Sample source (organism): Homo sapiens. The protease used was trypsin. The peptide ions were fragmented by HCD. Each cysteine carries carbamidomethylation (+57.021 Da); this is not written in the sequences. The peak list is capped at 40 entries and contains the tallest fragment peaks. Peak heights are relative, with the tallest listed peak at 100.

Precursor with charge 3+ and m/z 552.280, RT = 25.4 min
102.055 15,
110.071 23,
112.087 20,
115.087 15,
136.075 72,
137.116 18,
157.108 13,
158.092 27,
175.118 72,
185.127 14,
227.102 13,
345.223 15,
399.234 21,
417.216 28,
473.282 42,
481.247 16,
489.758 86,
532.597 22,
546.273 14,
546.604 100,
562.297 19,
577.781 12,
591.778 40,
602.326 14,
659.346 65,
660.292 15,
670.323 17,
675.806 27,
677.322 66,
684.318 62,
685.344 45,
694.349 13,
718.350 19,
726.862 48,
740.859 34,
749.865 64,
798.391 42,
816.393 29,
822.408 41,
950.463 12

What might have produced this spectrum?
RELYDRYGEQGLR - very high, 99%

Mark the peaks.
102.055 [E immonium]; 112.087 [R-NH3 immonium]; 136.075 [Y immonium]; 157.108 [y(1)-H2O]; 158.092 [y(1)-NH3]; 175.118 [y(1)]; 345.223 [y(3)]; 399.234 [b(3)]; 417.216 [b(6) 2+]; 473.282 [y(4)]; 481.247 [y(8)-NH3 2+]; 489.758 [y(8) 2+]; 546.273 [precursor-H2O 3+]; 546.604 [precursor-NH3 3+]; 562.297 [b(4)]; 591.778 [b(9) 2+]; 602.326 [y(5)]; 659.346 [y(6)]; 660.292 [b(5)-NH3]; 675.806 [b(11)-NH3 2+]; 677.322 [b(5)]; 684.318 [b(11) 2+]; 685.344 [y(11) 2+]; 740.859 [b(12) 2+]; 749.865 [y(12) 2+]; 816.393 [b(6)-NH3]; 822.408 [y(7)]

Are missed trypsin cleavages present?
Missed after R1 and R6; count 2.

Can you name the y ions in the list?
y1, y3, y4, y5, y6, y7, y8, y11 and y12.

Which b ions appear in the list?
b3, b4, b5, b6, b9, b11 and b12.

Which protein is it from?
DnaJ homolog subfamily A member 2 (DNAJA2, O60884), residues 63 to 75.